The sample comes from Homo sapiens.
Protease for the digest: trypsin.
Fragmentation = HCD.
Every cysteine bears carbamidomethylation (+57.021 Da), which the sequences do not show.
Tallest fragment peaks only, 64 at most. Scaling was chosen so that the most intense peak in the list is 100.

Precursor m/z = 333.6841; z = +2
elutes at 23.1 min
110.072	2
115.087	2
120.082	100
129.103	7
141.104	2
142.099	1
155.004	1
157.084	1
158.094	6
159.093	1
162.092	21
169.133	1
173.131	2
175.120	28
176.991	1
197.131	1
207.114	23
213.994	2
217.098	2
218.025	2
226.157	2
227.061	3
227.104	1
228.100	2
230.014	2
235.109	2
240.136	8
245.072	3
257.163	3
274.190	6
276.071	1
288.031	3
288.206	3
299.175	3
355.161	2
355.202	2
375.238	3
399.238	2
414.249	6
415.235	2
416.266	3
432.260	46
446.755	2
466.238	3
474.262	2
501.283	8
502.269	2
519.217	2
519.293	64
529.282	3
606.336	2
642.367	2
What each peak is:
| m/z | ion |
|---|---|
| 175.12 | y1 +R |
| 274.19 | y2 +V |
| 375.24 | y3 +T |
| 432.26 | y4 +G |
| 519.29 | y5 +S |
| 235.11 | b2 +FS |
| 158.09 | y1-NH3 |
| 257.16 | y2-NH3 |
| 414.25 | y4-H2O |
| 415.24 | y4-NH3 |
| 501.28 | y5-H2O |
| 502.27 | y5-NH3 |
| 217.10 | b2-H2O |
| 207.11 | a2 |
| 120.08 | Imm-F |
Best match: FSGTVR [0.99]
Modifications: none; Elemental formula: C29H47N9O9; Calculated mass: 665.3497 Da; Precursor error: +6.0 ppm